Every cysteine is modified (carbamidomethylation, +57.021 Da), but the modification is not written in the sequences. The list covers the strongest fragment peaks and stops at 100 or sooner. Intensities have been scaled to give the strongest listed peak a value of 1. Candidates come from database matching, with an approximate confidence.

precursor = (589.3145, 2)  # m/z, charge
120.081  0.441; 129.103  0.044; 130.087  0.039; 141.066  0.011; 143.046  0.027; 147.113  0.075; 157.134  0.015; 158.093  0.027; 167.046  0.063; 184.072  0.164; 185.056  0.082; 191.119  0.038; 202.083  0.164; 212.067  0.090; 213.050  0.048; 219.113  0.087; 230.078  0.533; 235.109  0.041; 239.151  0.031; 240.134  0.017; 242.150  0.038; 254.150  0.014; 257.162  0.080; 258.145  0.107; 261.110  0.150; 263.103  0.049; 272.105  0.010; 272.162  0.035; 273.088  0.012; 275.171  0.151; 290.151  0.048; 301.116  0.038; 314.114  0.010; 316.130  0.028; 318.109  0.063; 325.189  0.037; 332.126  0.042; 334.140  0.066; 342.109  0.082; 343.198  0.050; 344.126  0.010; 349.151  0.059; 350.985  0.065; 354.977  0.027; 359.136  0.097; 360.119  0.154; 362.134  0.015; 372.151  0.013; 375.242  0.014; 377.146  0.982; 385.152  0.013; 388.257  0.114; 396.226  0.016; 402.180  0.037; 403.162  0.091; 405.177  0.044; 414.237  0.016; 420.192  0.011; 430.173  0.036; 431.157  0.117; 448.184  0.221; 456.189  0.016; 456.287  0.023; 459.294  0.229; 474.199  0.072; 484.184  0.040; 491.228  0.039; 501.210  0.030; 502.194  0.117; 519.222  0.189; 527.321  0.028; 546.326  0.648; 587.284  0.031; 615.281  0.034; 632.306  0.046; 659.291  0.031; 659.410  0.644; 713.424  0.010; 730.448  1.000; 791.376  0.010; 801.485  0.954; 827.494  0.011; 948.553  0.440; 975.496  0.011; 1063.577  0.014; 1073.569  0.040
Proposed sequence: NDFAAISAIQK (99%)
Modifications: none
Monoisotopic mass: 1176.6139 Da
Intensity explained: 85%
From protein: Kinesin-like protein KIF9 (KIF9, Q9HAQ2)
Taxon: Homo sapiens
Observed mass: 1176.614 Da
Fragment matches:
- y1, 147.11
- y2, 275.17
- y3, 388.26
- y4, 459.29
- y5, 546.33
- y6, 659.41
- y7, 730.45
- y8, 801.49
- y9, 948.55
- y10, 1063.58
- b2, 230.08
- b3, 377.15
- b4, 448.18
- b5, 519.22
- b6, 632.31
- y1-H2O, 129.10
- y1-NH3, 130.09
- y2-H2O, 257.16
- y2-NH3, 258.15
- y7-NH3, 713.42
- b2-H2O, 212.07
- b2-NH3, 213.05
- b3-H2O, 359.14
- b3-NH3, 360.12
- b4-H2O, 430.17
- b4-NH3, 431.16
- b5-H2O, 501.21
- b5-NH3, 502.19
- b6-NH3, 615.28
- a2, 202.08
- a3, 349.15
- a4, 420.19
- a5, 491.23
- FA-CO internal, 191.12
- FA internal, 219.11
- DF-CO internal, 235.11
- IQ internal, 242.15
- AIS-H2O internal, 254.15
- DF internal, 263.10
- AIS internal, 272.16
- FAA internal, 290.15
- DFA internal, 334.14
- AAIS internal, 343.20
- DFAA internal, 405.18
- immonium F, 120.08

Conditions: The biological material was derived from Homo sapiens. The digesting enzyme was trypsin. Which fragmentation method? HCD.